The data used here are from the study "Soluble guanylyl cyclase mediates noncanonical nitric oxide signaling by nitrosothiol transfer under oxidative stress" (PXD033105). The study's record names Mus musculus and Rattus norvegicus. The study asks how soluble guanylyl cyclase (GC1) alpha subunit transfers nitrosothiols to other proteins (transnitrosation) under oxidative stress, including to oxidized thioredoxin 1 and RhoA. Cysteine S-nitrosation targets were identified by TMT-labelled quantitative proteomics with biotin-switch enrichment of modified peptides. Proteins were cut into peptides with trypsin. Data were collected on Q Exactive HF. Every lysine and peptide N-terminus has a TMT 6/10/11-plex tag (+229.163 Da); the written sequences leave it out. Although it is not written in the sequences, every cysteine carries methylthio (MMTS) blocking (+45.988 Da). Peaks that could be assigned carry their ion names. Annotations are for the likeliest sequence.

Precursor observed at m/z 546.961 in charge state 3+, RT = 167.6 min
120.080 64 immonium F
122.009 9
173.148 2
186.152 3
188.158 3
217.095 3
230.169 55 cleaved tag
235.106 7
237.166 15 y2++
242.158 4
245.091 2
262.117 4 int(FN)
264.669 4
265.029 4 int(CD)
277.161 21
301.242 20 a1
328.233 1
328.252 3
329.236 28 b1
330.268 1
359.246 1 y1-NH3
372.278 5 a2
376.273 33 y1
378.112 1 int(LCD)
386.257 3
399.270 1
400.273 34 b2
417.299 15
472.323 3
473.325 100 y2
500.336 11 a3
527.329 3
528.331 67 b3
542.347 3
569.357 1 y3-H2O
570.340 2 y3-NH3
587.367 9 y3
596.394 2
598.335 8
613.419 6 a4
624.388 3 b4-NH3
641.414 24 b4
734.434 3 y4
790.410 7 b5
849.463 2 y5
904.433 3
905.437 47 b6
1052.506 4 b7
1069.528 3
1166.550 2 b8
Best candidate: VAQLCDFNPK
Match probability: 99%
Mods: only the fixed ones | Calculated mass: 1637.8675 Da | Explained intensity: 84% | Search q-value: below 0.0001 | Neutral mass: 1637.861 Da | Residues the ladder does not order: none